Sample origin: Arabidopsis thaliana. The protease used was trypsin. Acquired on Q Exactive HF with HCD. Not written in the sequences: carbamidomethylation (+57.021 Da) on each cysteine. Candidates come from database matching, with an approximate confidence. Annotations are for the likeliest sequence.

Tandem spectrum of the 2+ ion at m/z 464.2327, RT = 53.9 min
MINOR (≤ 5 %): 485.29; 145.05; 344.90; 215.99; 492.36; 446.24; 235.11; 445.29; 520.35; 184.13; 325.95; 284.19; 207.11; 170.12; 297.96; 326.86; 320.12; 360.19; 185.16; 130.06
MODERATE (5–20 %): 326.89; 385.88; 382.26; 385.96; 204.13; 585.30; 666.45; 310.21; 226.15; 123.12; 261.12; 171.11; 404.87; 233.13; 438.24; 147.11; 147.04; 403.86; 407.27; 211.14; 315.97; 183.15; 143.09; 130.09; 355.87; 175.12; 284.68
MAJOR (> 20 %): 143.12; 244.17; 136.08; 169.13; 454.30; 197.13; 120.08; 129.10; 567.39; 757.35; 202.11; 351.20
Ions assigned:
imm(F) 120.08
y1-H2O 129.10
y1-NH3 130.09
a2 143.12
y1 147.11
b2 171.11
y2 204.13
internal-GDF 320.12
y3 351.20
y4 438.24
y5 585.30
y7 757.35
Matches:
#1 GLGDFSFGK (confidence 0.99)
Modifications: none
Molecular formula: C43H62N10O13
Calculated monoisotopic mass: 926.4498 Da
Share of listed intensity explained: 31%
Cleavages seen: 6 of 8
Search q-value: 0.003
Order not fixed by the main ion series: G1-L2, G3-D4